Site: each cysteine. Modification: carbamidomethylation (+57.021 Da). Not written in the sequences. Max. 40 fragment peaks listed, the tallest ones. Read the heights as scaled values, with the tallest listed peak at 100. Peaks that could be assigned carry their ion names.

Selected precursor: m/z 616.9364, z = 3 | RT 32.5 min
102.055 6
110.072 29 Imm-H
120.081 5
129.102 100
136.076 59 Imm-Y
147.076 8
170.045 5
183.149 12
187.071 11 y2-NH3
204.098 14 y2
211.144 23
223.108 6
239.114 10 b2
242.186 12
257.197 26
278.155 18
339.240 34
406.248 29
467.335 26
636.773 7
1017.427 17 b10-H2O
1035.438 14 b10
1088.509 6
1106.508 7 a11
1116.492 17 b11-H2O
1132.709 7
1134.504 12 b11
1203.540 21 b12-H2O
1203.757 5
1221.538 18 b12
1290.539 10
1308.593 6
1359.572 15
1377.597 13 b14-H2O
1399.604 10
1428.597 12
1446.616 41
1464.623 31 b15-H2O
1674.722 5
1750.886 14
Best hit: HTNWTGHGGSVSSSSYNA
Assignment confidence: very likely, 90%
Mods: none
Precursor mass error: +2.7 ppm
Share of listed intensity explained: 38%
Backbone bonds with an ion: 5 of 17
Protein's organism: Mus musculus
Measured neutral mass: 1847.787 Da

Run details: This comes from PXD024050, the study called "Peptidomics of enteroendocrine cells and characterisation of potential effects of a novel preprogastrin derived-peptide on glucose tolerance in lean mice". Species: Mus musculus. Peptidomics of mouse enteroendocrine cells (FACS-purified NeuroD1/YFP-positive cells), gastrointestinal tissue and primary intestinal culture supernatants to identify novel gut-derived peptides. Designs include regional comparison along the gut, basal versus forskolin/IBMX/glucose-stimulated secretion, and lean versus high fat diet-fed mice. Selected candidate peptides were then tested in vivo for effects on glucose tolerance. Protease treatment was omitted before the peptides were measured. Mass spectrometer: Q Exactive.